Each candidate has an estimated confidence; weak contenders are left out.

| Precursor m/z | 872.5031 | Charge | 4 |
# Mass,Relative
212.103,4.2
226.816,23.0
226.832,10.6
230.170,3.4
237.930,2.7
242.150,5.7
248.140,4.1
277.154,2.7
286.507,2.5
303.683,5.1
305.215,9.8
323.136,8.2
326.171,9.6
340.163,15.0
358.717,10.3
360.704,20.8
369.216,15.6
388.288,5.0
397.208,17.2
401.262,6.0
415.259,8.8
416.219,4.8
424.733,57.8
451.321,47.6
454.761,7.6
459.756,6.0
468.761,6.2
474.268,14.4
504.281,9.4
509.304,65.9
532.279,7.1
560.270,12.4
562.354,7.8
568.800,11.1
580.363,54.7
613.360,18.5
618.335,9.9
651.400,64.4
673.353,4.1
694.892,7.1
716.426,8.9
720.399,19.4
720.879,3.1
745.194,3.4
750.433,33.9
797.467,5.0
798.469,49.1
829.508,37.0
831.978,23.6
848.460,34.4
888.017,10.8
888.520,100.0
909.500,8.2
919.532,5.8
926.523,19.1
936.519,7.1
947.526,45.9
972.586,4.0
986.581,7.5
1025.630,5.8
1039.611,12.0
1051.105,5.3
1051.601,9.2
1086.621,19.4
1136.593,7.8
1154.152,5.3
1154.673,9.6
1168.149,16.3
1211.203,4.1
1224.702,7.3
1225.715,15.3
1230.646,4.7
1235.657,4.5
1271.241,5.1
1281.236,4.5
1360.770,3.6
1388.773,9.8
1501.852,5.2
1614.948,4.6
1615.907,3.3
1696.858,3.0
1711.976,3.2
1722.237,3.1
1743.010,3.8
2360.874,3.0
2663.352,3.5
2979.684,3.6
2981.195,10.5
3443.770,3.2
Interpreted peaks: 451.321 (y1 +K[TMTpro]); 580.363 (y2 +E); 651.400 (y3 +A); 798.469 (y4 +F); 926.523 (y5 +Q); 1039.611 (y6 +L); 1711.976 (y12); 509.304 (b2 +[TMTpro]-GF); 720.399 (b4 +PN); 848.460 (b5 +Q); 947.526 (b6 +V); 1230.646 (b9 +PAD); 831.978 (b10²⁺ +K[TMTpro]); 888.520 (b11²⁺ +I); 986.581 (b13²⁺ +PV); 1051.105 (b14²⁺ +E); 1086.621 (b15²⁺ +A); 1168.149 (b16²⁺ +Y); 1224.702 (b17²⁺ +I); 1281.236 (b18²⁺ +L); 562.354 (y2-H2O); 909.500 (y5-NH3); 454.761 (y5-H2O²⁺); 919.532 (a6); 212.103 (PN internal); 242.150 (LQ internal); 277.154 (YI internal); 326.171 (PVE internal); 340.163 (PNQ internal); 397.208 (PVEA internal); 560.270 (PVEAY internal); 673.353 (PVEAYI internal); 716.426 (PADK[TMTpro] internal); 829.508 (PADK[TMTpro]I internal); 305.215 (tag ion); 1051.601 (b14²⁺ M+1)
Rank 1: [TMTpro]-GFPNQVPADK[TMTpro]IPVEAYILQFAEK[TMTpro]
Certainty: confident
Formula: C145[13C]21H259N31[15N]6O43 | Calculated monoisotopic mass: 3485.9744 Da | Mass error: +2.5 ppm | Matched intensity: 62% | Bonds covered: 17 of 22 | Protein's organism: Bdellovibrio bacteriovorus | Residues the ladder does not order: G1-F2, P3-N4, P7-D9, P12-V13
Probable second peptide in the scan: [TMTpro]-MTQGTLAEVFGELALPSDK[TMTpro] (3+), giving 750.433 (y4); 936.519 (b6); 1136.593 (b8); 1235.657 (b9)

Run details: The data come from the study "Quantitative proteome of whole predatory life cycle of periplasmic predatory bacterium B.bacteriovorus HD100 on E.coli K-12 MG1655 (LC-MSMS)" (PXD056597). The material is from Bdellovibrio bacteriovorus HD100. Experimental condition: strain: HD100 and K-12 MG1655; material: cell pellet; genotype: wild type; medium: Ca/HEPES buffer. The digest was prepared with trypsin. Analysis was carried out on Orbitrap Fusion Lumos.